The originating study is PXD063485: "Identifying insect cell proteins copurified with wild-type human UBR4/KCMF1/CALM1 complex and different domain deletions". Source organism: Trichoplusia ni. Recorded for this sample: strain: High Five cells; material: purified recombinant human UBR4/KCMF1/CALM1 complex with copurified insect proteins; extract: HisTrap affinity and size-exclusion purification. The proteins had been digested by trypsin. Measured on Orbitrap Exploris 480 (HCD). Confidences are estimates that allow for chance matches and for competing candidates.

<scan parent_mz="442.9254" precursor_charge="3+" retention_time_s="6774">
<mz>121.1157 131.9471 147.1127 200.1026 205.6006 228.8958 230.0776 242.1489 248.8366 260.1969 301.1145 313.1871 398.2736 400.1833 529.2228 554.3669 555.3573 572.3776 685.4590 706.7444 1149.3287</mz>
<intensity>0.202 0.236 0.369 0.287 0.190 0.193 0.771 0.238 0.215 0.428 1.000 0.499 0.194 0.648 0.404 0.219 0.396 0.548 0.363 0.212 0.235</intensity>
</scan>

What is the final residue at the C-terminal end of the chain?
Lysine (K).

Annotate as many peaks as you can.
147.1127 [y1], 200.1026 [internal-QA], 230.0776 [b2], 242.1489 [internal-IQ], 260.1969 [y2], 301.1145 [b3], 313.1871 [internal-IQA], 400.1833 [b4], 529.2228 [b5], 572.3776 [y5], 685.4590 [y6]

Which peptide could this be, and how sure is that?
NDAVEIIQAIIK (confidence 99%)

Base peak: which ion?
Ion b3 is the peak at m/z 301.1145: the first 3 residues (NDA), charge 1+.

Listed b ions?
b2, b3, b4 and b5.